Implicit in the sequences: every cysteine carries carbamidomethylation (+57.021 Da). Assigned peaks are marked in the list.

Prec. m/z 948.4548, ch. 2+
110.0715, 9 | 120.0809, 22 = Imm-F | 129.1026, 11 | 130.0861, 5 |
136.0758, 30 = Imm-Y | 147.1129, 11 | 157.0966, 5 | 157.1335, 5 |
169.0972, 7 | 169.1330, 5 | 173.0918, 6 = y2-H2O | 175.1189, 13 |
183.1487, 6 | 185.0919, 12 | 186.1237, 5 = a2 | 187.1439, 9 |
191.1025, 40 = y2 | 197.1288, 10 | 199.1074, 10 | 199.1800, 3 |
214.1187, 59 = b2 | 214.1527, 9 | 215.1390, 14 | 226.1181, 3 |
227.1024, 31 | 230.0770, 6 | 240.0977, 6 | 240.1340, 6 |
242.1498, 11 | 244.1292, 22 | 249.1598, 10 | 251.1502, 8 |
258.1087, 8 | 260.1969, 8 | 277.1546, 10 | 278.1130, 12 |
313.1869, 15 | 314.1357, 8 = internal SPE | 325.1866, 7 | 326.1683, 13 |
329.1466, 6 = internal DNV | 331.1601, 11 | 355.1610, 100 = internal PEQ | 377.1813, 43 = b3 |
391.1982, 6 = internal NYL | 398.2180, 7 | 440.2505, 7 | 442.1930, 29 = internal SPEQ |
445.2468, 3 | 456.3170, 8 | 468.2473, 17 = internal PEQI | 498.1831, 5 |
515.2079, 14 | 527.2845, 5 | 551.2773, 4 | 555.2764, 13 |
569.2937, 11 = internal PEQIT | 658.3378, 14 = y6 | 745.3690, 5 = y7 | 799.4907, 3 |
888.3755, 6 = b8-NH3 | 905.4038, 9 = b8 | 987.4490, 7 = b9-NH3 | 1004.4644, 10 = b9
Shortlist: {"VNYLGEDNVFSPEQITA": "55%", "VNYLGEDNVFSPEQLTA": "30%"}

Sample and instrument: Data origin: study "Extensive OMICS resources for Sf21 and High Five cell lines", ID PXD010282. Species in the dataset: Spodoptera frugiperda and Trichoplusia ni. Conditions of this sample: strain: Sf21; material: cells; extract: tryptic peptides, high pH reversed-phase prefractionated; method: MaxQuant Andromeda peak list, HCD FTMS. Proteins were proteolysed with trypsin. Peaks come from MaxQuant's processed lists, in which most multiply charged fragments are given as 1+.